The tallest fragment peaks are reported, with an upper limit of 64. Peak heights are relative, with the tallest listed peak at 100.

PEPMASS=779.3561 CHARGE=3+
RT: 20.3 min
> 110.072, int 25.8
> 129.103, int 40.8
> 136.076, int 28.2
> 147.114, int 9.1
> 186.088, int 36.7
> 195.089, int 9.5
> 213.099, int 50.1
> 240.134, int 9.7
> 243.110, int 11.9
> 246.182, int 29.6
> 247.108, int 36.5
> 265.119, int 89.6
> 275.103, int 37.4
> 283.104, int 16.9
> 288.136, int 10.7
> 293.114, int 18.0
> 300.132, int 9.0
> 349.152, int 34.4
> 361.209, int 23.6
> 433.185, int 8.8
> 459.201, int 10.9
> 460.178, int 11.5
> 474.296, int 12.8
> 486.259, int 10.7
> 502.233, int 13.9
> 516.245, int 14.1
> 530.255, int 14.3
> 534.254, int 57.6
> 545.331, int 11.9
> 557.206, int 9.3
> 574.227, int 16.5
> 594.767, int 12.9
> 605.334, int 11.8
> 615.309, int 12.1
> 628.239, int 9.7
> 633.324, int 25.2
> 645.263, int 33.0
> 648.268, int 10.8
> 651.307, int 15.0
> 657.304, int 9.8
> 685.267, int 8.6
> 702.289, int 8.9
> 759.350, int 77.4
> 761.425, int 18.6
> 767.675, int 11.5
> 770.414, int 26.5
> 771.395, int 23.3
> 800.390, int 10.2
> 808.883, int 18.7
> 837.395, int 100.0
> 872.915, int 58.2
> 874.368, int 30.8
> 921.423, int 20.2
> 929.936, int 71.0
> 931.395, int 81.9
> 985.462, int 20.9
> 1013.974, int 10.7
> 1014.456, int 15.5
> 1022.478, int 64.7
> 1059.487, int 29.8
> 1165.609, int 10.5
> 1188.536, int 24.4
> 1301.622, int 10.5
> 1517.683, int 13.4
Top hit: EYGQNAGVSEIEKGPENTGYHG (prob. 0.99)
Molecular formula: C99H146N28O38
Monoisotopic mass: 2335.0353 Da
Error: +4.8 ppm
Share of listed intensity explained: 69%
Bond coverage: 14 of 21
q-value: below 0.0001
Protein match: CDC48 cell division cycle protein family member (MMP0176, Q6M0U2)
Taxon: Methanococcus maripaludis
Marked peaks: 110.072 (imm H), 136.076 (imm Y), 186.088 (GQ internal), 195.089 (y2-H2O), 213.099 (y2), 243.110 (QN internal), 265.119 (a2), 275.103 (b2-H2O), 293.114 (b2), 300.132 (GQN internal), 349.152 (YGQ internal), 433.185 (y4), 459.201 (TGYH internal), 460.178 (b4-H2O), 530.255 (y10^2), 574.227 (b5-H2O), 594.767 (y11^2), 645.263 (b6-H2O), 648.268 (y6), 651.307 (y12^2), 702.289 (b7-H2O), 759.350 (y14^2), 808.883 (y15^2), 837.395 (y16^2), 872.915 (y17^2), 874.368 (y8), 921.423 (y18-NH3^2), 929.936 (y18^2), 931.395 (y9), 985.462 (y19-NH3^2), 1013.974 (y20-NH3^2), 1022.478 (y20^2), 1059.487 (y10), 1188.536 (y11), 1301.622 (y12), 1517.683 (y14)

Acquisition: Organisms in this study: Nitratidesulfovibrio vulgaris str. Hildenborough and Methanococcus maripaludis S2. Experimental condition: treatment: monoculture; material: whole cells; medium: CCMA medium, anaerobic, 37 °C; time: stationary phase. Digest: trypsin. Measured on Orbitrap Exploris 480 (HCD).